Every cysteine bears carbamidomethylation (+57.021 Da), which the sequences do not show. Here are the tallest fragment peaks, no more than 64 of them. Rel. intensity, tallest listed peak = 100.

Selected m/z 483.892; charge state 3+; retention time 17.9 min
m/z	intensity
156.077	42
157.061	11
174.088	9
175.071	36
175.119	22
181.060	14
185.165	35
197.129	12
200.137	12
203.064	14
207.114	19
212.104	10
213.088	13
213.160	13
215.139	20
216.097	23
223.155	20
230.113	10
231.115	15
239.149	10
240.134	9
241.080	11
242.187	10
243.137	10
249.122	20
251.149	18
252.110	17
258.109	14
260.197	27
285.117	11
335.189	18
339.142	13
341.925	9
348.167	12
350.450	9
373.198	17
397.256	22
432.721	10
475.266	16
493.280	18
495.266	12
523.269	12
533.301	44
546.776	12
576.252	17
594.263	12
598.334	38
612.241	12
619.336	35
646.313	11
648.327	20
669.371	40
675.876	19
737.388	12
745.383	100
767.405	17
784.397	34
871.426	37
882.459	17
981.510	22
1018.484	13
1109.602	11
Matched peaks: 157.061: b2-H2O; 175.071: b2; 242.187: y2-H2O; 260.197: y2; 285.117: b3-H2O; 335.189: y6²⁺; 339.142: int SNH; 397.256: y3; 598.334: y5; 669.371: y6; 784.397: y7; 871.426: y8; 1018.484: y9
Suggested sequence: SSQEFSDASNHIK (high)
Modified residues: none
Observed mass: 1448.654 Da
Order taken from the database: Q3-E4, S9-N10, I12-K13
Likely also present: VLKQVHPDTGISR [z=3] - 175.119: y1; 213.160: b2; 533.301: y5; 648.327: y6; 745.383: y7; 981.510: y9

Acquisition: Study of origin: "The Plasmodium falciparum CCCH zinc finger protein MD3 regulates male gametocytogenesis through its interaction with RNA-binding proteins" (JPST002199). Sample conditions: organism: Plasmodium falciparum. Enzyme used for proteolysis: trypsin. Note that fragmentation was by HCD.